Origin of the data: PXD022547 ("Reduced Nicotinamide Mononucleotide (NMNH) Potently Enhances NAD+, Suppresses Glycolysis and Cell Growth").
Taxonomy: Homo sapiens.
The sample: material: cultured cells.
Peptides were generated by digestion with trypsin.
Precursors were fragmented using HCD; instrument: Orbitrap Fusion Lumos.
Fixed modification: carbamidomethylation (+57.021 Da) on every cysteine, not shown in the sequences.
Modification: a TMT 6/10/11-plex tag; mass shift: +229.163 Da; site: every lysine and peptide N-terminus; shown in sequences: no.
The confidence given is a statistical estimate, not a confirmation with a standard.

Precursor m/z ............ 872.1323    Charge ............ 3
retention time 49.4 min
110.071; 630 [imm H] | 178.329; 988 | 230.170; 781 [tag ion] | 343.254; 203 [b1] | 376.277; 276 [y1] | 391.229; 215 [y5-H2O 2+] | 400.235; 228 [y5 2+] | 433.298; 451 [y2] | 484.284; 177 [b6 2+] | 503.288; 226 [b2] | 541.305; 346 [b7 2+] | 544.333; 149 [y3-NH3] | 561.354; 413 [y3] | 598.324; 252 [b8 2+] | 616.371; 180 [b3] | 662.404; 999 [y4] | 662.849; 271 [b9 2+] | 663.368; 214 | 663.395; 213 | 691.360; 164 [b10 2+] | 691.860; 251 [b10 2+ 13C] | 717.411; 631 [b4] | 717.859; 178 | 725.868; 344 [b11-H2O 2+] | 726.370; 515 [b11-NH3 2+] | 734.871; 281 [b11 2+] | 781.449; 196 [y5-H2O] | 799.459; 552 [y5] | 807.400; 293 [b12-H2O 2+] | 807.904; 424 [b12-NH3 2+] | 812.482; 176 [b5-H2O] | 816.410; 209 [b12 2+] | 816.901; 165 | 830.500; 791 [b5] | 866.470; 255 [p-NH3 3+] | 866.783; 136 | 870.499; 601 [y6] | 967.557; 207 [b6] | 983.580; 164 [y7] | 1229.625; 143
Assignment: LCLTLHNNEGSYLAHTQGK
Match confidence: confident
Chemical formula: C108[13C]8H186N30[15N]2O34S
Explained intensity: 85%
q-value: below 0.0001
Source protein: Splicing factor 3A subunit 2 (SF3A2, Q15428)
Residues: 58-76
Taxon: Homo sapiens
Observed mass: 2613.375 Da
Residues the ladder does not order: none